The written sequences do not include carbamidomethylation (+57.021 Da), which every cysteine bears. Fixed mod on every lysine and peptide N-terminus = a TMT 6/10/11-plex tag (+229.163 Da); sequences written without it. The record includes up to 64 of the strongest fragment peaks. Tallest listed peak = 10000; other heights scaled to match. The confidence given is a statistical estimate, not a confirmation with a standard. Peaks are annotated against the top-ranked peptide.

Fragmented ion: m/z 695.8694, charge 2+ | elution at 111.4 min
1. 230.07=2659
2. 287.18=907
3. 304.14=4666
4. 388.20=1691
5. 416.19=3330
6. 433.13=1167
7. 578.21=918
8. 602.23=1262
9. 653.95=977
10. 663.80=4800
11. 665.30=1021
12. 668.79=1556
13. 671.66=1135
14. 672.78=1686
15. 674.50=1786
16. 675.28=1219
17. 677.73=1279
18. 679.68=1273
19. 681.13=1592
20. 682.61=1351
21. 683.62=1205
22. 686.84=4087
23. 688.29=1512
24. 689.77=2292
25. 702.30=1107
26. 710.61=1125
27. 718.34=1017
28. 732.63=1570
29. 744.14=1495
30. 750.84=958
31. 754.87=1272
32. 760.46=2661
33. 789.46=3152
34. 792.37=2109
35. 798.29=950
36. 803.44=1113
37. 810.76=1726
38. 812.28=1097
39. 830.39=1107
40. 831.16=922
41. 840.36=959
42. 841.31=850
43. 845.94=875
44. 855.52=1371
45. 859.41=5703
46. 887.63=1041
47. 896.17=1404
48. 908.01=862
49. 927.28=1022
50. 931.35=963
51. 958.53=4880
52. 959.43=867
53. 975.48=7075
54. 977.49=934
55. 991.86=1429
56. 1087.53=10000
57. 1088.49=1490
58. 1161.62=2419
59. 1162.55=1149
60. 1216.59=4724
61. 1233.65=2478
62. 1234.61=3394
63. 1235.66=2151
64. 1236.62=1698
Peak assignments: 304.14 -> y2 +ER, 433.13 -> y3 +E, 702.30 -> y6 +AVV, 789.46 -> y7 +S, 975.48 -> y8 +W, 416.19 -> b1 +W, 602.23 -> b2 +W, 760.46 -> b4 +SA, 859.41 -> b5 +V, 958.53 -> b6 +V, 1087.53 -> b7 +E, 1216.59 -> b8 +E, 388.20 -> a1, 686.84 -> precursor-H2O^2, 959.43 -> b6 iso1, 1088.49 -> b7 iso1
Matches:
1. WWSAVVEER | 99%
Modifications: only the fixed ones
Chemical formula: C62[13C]4H96N15[15N]O17
Calculated monoisotopic mass: 1389.7244 Da
Bond coverage: 8 of 8
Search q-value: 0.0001

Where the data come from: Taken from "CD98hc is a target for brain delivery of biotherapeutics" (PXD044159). The sample was obtained from Homo sapiens. Digest: trypsin. The instrument in this experiment was Orbitrap Fusion; ions were fragmented by CID. Expect fragment mass errors of up to 0.5 m/z.